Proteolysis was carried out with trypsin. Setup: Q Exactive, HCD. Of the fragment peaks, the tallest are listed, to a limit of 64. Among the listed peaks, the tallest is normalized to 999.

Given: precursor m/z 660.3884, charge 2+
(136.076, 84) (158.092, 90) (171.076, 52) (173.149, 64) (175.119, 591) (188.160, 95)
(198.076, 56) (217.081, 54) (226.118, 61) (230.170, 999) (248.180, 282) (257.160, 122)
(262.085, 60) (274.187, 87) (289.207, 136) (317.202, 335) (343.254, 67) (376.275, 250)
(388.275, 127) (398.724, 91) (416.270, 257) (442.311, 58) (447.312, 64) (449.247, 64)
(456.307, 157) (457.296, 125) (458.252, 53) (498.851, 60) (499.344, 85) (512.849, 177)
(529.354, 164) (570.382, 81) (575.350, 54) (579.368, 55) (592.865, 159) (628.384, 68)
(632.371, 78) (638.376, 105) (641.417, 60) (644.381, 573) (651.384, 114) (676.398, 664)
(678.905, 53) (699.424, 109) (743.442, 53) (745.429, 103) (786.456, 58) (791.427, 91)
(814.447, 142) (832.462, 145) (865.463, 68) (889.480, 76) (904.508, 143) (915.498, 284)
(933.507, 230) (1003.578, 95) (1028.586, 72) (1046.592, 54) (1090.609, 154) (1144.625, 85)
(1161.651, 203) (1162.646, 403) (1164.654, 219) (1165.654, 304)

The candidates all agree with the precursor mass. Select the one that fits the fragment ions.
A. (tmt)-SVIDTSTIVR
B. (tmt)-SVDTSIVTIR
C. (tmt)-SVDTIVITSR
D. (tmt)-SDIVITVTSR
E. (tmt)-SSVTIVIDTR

Answer: A, (tmt)-SVIDTSTIVR.

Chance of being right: 99%
Peak annotations: 230.170 intact tag; 676.398 y6+; 175.119 y1+; 644.381 b4+; 317.202 b1+; 915.498 b7-H2O+; 416.270 b2+; 933.507 b7+; 529.354 b3+; 832.462 b6+; 904.508 y8+; 814.447 b6-H2O+; 289.207 a1+; 388.275 a2+; 257.160 y2-NH3+; 651.384 p-H2O++; 745.429 b5+; 1003.578 y9+; 791.427 y7+; 158.092 y1-NH3+; 274.187 y2+; 1028.586 b8-H2O+; 575.350 y5+; 217.081 int DT; 1046.592 b8+